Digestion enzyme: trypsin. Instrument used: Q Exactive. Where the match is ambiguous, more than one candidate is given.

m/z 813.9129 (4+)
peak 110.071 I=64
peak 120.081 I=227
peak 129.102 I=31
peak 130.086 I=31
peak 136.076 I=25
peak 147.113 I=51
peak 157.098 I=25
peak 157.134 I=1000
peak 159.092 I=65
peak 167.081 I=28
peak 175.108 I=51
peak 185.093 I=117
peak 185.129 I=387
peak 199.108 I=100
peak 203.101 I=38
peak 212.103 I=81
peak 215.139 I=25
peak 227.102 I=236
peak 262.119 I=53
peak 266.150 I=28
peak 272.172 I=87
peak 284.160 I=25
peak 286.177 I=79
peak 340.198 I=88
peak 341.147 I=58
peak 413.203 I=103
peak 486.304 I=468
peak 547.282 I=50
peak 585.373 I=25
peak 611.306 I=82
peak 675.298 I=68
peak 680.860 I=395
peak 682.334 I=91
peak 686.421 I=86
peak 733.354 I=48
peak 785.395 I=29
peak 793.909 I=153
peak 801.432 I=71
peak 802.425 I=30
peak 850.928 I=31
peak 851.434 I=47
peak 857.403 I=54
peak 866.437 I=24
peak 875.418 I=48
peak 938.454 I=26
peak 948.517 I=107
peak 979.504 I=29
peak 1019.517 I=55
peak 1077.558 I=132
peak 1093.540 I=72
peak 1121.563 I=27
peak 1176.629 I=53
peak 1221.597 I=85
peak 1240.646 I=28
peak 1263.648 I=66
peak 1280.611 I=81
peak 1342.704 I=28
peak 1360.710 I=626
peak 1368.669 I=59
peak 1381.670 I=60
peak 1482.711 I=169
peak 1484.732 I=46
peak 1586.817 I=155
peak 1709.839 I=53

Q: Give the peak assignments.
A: 147.113 y1 +K; 486.304 y4 +PNK; 585.373 y5 +V; 686.421 y6 +T; 948.517 y8 +FD; 1077.558 y9 +E; 1176.629 y10 +V; 1360.710 y12 +PS; 680.860 y12^2+; 1586.817 y14 +PE; 793.909 y14^2+; 850.928 y15^2+ +N; 185.129 b2 +AI; 286.177 b3 +T; 129.102 y1-H2O; 130.086 y1-NH3; 1342.704 y12-H2O; 785.395 y14-NH3^2+; 1093.540 y19-NH3^2+; 938.454 b17-NH3^2+; 157.134 a2; 157.098 int. PS-CO; 167.081 int. PS-H2O; 175.108 int. TT-CO; 185.093 int. PS; 199.108 int. PE-CO; 203.101 int. TT; 212.103 int. NP; 215.139 int. IT; 227.102 int. PE; 262.119 int. FN; 266.150 int. PSV-H2O; 284.160 int. PSV; 340.198 int. PNK; 341.147 int. NPE; 413.203 int. EPSV; 675.298 int. PSVEFD; 110.071 H immonium; 120.081 F immonium; 159.092 W immonium; 851.434 y15^2+ M+1

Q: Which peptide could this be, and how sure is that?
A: AITTGWVHPSINQFNPEPSVEFDTVPNKK (confidence 99%)

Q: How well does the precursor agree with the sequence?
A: Against the calculated m/z of 813.9136, the error is -0.8 ppm.

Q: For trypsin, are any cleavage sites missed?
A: After K28; 1 in total.

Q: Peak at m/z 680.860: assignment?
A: At m/z 680.860: y12^2+, corresponding to the last 12 residues (PSVEFDTVPNKK), charge 2+.

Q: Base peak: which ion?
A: At m/z 157.134 the ion is a2, which denotes the first 2 residues (AI), charge 1+, minus CO.